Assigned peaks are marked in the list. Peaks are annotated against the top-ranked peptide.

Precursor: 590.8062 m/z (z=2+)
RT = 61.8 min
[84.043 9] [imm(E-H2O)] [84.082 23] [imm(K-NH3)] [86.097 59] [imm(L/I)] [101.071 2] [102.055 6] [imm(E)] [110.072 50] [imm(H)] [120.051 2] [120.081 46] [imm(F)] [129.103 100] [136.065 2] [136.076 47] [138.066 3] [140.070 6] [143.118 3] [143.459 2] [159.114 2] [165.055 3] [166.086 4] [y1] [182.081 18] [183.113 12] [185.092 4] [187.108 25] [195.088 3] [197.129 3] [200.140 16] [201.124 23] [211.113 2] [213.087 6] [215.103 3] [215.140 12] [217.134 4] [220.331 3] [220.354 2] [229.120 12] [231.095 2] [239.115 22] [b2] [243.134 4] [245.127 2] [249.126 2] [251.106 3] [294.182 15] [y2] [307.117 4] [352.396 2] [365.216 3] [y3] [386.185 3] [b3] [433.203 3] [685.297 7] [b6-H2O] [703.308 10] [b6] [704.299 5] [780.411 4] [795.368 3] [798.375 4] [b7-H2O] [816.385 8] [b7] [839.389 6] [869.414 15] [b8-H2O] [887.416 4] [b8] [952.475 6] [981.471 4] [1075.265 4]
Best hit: HTFSTEIAKF, 99%
Modifications: none
Intensity explained: 43%
Protein: Protein disulfide-isomerase A4 (PDIA4, P13667)
Observed mass: 1179.598 Da
Order not shown by the fragments: H1-T2, S4-E6

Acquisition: The sample was prepared from Homo sapiens. Experimental condition: extract: MHC class I immunoprecipitated peptides. Digestion: none; peptides measured without protease treatment. MS/MS acquired on orbitrap.